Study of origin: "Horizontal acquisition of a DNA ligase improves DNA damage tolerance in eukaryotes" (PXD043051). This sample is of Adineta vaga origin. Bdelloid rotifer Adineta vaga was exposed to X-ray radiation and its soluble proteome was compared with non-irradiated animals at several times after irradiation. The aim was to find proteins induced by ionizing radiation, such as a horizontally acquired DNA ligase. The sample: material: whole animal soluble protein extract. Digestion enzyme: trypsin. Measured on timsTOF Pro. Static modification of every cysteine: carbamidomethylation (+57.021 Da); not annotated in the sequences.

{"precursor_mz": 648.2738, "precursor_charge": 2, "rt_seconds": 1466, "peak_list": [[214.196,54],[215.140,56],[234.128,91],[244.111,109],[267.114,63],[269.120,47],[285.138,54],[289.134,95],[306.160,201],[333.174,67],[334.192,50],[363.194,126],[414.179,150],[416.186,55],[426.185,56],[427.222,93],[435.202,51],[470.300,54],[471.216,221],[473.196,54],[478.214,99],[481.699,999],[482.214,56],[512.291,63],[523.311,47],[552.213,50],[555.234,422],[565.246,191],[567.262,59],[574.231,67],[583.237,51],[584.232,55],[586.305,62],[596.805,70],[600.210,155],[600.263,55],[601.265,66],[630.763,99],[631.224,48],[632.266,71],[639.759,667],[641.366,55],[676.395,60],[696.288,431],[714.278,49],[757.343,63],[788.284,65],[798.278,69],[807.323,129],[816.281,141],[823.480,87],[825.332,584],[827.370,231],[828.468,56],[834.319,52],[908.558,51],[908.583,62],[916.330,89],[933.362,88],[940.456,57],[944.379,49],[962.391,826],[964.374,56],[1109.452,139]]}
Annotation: -
ID: unknown
Neutral mass: 1294.533 Da